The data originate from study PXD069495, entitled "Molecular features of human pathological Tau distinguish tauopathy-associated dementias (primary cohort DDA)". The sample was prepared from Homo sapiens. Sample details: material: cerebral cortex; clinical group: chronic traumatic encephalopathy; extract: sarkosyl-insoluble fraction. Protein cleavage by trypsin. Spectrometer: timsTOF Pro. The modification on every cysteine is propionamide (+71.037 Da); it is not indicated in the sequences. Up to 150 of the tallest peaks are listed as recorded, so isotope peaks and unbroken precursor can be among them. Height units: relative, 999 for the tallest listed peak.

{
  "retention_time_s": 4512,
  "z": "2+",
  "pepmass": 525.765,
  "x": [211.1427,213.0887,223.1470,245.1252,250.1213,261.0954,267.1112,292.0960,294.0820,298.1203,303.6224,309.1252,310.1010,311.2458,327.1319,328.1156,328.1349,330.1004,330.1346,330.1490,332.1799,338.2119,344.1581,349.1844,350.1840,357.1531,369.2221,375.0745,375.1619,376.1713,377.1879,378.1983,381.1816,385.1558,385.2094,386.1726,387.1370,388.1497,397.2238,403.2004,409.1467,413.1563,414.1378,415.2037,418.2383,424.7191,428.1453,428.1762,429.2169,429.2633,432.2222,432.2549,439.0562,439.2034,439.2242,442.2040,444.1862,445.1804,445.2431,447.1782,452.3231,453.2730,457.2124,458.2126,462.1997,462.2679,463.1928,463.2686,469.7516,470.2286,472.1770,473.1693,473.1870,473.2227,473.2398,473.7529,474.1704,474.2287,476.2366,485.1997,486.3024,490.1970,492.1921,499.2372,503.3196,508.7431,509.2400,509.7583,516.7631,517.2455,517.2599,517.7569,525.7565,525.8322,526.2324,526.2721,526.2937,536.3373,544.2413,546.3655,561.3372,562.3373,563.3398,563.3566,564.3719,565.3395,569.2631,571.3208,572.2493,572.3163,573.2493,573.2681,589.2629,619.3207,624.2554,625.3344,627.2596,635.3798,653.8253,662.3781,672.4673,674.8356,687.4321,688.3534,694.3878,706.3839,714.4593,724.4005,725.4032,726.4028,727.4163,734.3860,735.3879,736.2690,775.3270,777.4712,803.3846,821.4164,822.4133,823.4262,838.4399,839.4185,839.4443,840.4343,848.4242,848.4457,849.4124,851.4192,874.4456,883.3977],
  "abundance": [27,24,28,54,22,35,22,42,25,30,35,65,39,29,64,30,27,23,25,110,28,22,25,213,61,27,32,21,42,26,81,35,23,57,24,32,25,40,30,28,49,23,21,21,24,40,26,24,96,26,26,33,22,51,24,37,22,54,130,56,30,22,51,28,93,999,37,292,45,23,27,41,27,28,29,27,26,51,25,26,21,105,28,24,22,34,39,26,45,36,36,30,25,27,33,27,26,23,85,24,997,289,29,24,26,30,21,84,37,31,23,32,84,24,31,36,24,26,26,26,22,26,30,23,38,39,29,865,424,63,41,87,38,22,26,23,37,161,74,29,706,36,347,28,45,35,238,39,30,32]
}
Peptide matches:
  DPNYVLSSR, 99%
Mods: none
Theoretical neutral mass: 1049.5142 Da
Measured neutral mass: 1049.515 Da
Peptide ends: one end was not made by the enzyme
Order taken from the database: D1-P2, S7-R9
What each peak is: {"213.0887": "b2", "245.1252": "y2-17", "310.1010": "b3-17", "327.1319": "b3", "328.1349": "b3 13C", "349.1844": "y3", "445.2431": "y4-17", "462.1997": "a4", "462.2679": "y4", "463.2686": "y4 13C", "473.1693": "b4-17", "490.1970": "b4", "516.7631": "precursor-18^2+", "517.2599": "precursor-18^2+ 13C", "517.7569": "precursor-18^2+ 13C2", "561.3372": "y5", "562.3373": "y5 13C", "563.3398": "y5 13C2", "589.2629": "b5", "706.3839": "y6-18", "724.4005": "y6", "725.4032": "y6 13C", "726.4028": "y6 13C2", "821.4164": "y7-17", "822.4133": "y7-17 13C", "838.4399": "y7", "839.4443": "y7 13C"}